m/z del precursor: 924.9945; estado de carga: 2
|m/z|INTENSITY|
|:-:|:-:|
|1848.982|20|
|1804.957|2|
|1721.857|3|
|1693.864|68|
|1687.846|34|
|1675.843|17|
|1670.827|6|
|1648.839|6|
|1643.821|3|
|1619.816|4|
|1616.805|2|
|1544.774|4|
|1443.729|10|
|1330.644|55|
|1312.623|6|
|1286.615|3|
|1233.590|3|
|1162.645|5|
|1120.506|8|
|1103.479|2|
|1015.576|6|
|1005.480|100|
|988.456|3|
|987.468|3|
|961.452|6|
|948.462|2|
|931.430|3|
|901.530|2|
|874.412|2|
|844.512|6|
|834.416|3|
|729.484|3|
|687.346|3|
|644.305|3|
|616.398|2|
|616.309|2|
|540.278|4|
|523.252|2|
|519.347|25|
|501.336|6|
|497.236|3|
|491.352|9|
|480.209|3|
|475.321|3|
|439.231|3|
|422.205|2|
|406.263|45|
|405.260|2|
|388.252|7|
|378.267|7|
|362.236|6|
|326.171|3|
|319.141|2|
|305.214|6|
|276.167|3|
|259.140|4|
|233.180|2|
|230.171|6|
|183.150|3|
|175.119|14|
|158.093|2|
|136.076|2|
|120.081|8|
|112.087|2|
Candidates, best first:
1) [TMTpro]-TIPIDGNFFTYTR, 0.99
PTMs: a TMTpro tag on the N-terminus | Molecular formula: C80[13C]7H130N18[15N]2O24 | Calculated monoisotopic mass: 1847.9742 Da | Mass error: +0.1 ppm | Matched intensity: 67% | Cleavages seen: 12 of 12 | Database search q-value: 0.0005 | Protein's organism: Homo sapiens | Observed mass: 1847.974 Da | Stretches of unproven order: none
Fragment ions: 112.09 -> imm R-NH3 | 120.08 -> imm F | 136.08 -> imm Y | 158.09 -> y1-NH3 | 175.12 -> y1 | 259.14 -> y2-NH3 | 276.17 -> y2 | 305.21 -> cleaved tag | 319.14 -> internal GNF | 326.17 -> internal PID | 378.27 -> a1 | 406.26 -> b1 | 422.21 -> y3-NH3 | 439.23 -> y3 | 491.35 -> a2 | 497.24 -> internal PIDGN | 501.34 -> b2-H2O | 519.35 -> b2 | 523.25 -> y4-NH3 | 540.28 -> y4 | 616.40 -> b3 | 644.31 -> internal PIDGNF | 687.35 -> y5 | 729.48 -> b4 | 834.42 -> y6 | 844.51 -> b5 | 901.53 -> b6 | 931.43 -> y7-NH3 | 948.46 -> y7 | 987.47 -> y8-H2O | 988.46 -> y8-NH3 | 1005.48 -> y8 | 1015.58 -> b7 | 1103.48 -> y9-NH3 | 1120.51 -> y9 | 1162.65 -> b8 | 1233.59 -> y10 | 1312.62 -> y11-H2O | 1330.64 -> y11 | 1443.73 -> y12 | 1848.98 -> precursor

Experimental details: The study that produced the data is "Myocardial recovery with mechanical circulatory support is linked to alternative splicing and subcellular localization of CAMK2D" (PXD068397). The material is from Homo sapiens. Heart tissue reduced/alkylated (TCEP, chloroacetamide), SP3 Lys-C/trypsin digestion, TiO2 then Fe-NTA phosphopeptide enrichment, TMTpro labelling, high-pH reversed-phase fractionation into 12 fractions, nanoLC C18 on Q Exactive HF-X, DDA top15 HCD. Proteins were cut into peptides with trypsin. The mass spectrometer was Q Exactive HF-X. Fragment m/z values are singly charged equivalents where a charge could be assigned, and as recorded otherwise.